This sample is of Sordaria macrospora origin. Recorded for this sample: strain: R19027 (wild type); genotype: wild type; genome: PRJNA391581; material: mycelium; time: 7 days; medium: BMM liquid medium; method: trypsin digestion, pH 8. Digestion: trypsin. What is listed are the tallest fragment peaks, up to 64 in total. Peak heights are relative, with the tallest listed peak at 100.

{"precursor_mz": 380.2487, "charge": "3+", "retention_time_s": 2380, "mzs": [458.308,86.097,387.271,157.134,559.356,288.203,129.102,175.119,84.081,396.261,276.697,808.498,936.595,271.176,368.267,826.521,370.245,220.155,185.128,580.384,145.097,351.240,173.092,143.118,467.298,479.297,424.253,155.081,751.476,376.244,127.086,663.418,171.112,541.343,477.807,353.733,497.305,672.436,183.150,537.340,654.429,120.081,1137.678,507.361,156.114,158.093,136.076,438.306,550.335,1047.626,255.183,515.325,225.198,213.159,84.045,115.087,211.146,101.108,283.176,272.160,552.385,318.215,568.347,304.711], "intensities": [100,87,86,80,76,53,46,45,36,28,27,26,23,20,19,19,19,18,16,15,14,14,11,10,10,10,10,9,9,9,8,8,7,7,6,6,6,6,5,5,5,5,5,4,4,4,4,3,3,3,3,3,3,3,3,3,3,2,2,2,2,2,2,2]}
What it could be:
1) AIKGPLTAVLR [0.99]
PTMs: none
Formula: C52H95N15O13
Monoisotopic mass: 1137.7234 Da
Backbone bonds with an ion: 9 of 10
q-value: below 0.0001
Source protein: Uncharacterized protein (SMACR_00005, A0A8S8ZEJ3)
Residues: 155-165
Precursor neutral mass: 1137.724 Da
Order not shown by the fragments: A1-I2
Matched peaks: 458.308 y4 | 86.097 imm. L/I | 387.271 y3 | 157.134 a2 | 559.356 y5 | 288.203 y2 | 175.119 y1 | 84.081 imm. K-17 | 396.261 internal IKGP | 808.498 y8-18 | 936.595 y9-18 | 271.176 y2-17 | 826.521 y8 | 370.245 b4 | 185.128 b2 | 580.384 b6 | 145.097 internal TA-28 | 173.092 internal TA | 143.118 internal AV-28 | 467.298 b5 | 155.081 internal GP | 751.476 y7-18 | 376.244 y7-18^2 | 127.086 internal GP-28 | 663.418 b7-18 | 171.112 internal AV | 541.343 y5-18 | 477.807 y9^2 | 672.436 y6 | 183.150 internal PL-28 | 654.429 y6-18 | 158.093 y1-17 | 213.159 internal VL | 211.146 internal PL | 101.108 imm. K | 283.176 internal KGP | 272.160 internal TAV | 552.385 a6